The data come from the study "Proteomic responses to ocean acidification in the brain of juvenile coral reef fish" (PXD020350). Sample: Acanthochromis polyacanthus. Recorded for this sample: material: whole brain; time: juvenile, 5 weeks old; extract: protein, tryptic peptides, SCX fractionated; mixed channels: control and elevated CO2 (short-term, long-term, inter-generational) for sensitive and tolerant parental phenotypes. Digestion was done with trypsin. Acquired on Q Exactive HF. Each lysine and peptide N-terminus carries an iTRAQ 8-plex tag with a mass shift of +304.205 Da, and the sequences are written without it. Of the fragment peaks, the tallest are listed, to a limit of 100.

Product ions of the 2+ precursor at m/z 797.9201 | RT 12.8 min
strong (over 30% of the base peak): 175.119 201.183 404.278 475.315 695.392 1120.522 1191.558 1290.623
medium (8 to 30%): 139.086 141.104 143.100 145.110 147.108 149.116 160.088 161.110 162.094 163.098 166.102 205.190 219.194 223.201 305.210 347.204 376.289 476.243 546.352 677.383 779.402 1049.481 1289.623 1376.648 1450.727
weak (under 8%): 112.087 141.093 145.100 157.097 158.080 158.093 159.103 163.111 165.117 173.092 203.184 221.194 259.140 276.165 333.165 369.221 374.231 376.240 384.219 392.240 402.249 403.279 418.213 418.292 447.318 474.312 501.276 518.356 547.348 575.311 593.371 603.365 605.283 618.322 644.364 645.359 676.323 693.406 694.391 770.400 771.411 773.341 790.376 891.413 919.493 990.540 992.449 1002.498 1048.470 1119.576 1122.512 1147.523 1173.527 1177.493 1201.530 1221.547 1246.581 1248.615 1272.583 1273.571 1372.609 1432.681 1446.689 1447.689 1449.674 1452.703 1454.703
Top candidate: VAAGTTNAEEATR
Estimated confidence: 0.99
Modifications: only the fixed ones; Elemental formula: C58[13C]7H111N20[15N]O25; Monoisotopic mass: 1593.8265 Da; Mass error: -0.5 ppm; Bond coverage: 12 of 12; Order not fixed by the main ion series: none
Fragment ions:
y1 175.119
y2 276.165
y3 347.204
y4 476.243
y5 605.283
y6 676.323
y7 790.376
y8 891.413
y9 992.449
y10 1049.481
y11 1120.522
y12 1191.558
b1 404.278
b2 475.315
b3 546.352
b4 603.365
b7 919.493
b8 990.540
b9 1119.576
b10 1248.615
y1-NH3 158.093
y2-NH3 259.140
y7-NH3 773.341
y12-H2O 1173.527
a1 376.289
a2 447.318
a3 518.356
imm R-NH3 112.087
tag ion 305.210